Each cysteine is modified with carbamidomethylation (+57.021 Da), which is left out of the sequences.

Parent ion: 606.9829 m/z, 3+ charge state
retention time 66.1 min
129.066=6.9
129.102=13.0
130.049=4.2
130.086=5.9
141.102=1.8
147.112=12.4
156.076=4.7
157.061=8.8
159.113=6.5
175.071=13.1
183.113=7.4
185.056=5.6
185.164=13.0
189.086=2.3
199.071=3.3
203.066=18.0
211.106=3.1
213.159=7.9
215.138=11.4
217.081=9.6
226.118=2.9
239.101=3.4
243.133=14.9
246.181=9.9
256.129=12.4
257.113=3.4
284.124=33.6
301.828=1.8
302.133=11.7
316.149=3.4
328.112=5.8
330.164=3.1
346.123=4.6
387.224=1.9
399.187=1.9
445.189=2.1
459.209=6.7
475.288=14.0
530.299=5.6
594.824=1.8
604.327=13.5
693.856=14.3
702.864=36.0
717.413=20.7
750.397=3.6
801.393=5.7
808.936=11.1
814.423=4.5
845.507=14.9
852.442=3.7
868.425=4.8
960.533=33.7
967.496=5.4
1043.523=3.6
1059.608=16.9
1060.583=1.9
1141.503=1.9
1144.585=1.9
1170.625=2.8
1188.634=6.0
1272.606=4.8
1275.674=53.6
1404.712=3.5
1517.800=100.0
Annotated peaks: [(147.112, "y(1) +K"), (246.181, "y(2) +V"), (475.288, "y(4) +TQ"), (604.327, "y(5) +E"), (717.413, "y(6) +L"), (845.507, "y(7) +K"), (960.533, "y(8) +D"), (1059.608, "y(9) +V"), (530.299, "y(9)++"), (1188.634, "y(10) +E"), (594.824, "y(10)++"), (1275.674, "y(11) +S"), (1404.712, "y(12) +E"), (702.864, "y(12)++"), (1517.800, "y(13) +L"), (808.936, "y(14)++ +V"), (852.442, "y(15)++ +S"), (203.066, "b(2) +N[+0.9840]S"), (302.133, "b(3) +V"), (129.102, "y(1)-H2O"), (130.086, "y(1)-NH3"), (1170.625, "y(10)-H2O"), (693.856, "y(12)-H2O++"), (750.397, "y(13)-H2O++"), (185.056, "b(2)-H2O"), (284.124, "b(3)-H2O"), (175.071, "a(2)"), (185.164, "internal-VL-CO"), (189.086, "internal-ES-CO"), (199.071, "internal-ES-H2O"), (213.159, "internal-VL"), (215.138, "internal-LE-CO"), (217.081, "internal-ES"), (243.133, "internal-LE"), (316.149, "internal-SEV"), (328.112, "internal-ESE-H2O"), (330.164, "internal-LES"), (346.123, "internal-ESE"), (445.189, "internal-ESEV"), (459.209, "internal-LESE")]
Rank 1: N[+0.9840]SVLESEVDKLETQVK - 0.98
Mods: deamidation on N1 | Explained intensity: 84% | Taxon: Sordaria macrospora | Measured neutral mass: 1817.927 Da

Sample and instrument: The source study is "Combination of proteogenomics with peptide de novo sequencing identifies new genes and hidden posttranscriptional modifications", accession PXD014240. Sample from Sordaria macrospora. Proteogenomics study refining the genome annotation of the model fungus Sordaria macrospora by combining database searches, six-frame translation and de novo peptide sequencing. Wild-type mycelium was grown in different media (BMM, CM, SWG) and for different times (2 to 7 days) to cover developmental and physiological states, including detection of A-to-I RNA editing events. The peptides result from digestion with trypsin.